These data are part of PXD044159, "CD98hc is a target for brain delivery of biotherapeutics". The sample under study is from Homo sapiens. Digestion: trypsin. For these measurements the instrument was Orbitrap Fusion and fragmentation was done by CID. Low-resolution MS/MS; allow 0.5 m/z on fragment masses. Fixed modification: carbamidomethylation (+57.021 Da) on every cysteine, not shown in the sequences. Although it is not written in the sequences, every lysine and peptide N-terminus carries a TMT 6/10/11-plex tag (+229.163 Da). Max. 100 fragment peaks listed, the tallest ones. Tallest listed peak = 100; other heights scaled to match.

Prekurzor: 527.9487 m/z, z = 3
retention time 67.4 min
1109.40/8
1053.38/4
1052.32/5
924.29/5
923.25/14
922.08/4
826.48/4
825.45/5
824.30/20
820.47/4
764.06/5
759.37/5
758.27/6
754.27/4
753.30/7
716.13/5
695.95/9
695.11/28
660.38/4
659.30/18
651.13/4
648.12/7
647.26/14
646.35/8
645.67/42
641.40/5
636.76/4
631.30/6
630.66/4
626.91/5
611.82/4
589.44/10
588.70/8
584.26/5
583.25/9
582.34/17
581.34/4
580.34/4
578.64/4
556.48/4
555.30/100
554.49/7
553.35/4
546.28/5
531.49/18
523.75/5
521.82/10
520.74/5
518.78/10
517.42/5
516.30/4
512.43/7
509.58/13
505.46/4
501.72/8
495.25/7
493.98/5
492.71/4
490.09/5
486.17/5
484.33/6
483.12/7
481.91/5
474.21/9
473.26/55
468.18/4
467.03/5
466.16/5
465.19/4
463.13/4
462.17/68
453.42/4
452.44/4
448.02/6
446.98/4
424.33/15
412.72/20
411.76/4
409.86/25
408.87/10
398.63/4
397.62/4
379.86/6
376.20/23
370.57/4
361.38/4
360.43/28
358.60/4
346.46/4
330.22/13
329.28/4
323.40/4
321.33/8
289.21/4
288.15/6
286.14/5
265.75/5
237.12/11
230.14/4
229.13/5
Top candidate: GWWEM[Oxidation]KDR (50%)
Observed mass: 1580.824 Da
Ions assigned:
b(2)²⁺	237.12
b(3)²⁺	330.22
y(5)²⁺	462.17
b(2)	473.26
b(2)+i	474.21
y(6)²⁺	555.30
a(3)	631.30
y(3)	647.26
y(3)+i	648.12
b(3)	659.30
b(3)+i	660.38
y(5)	923.25
y(5)+i	924.29
y(6)	1109.40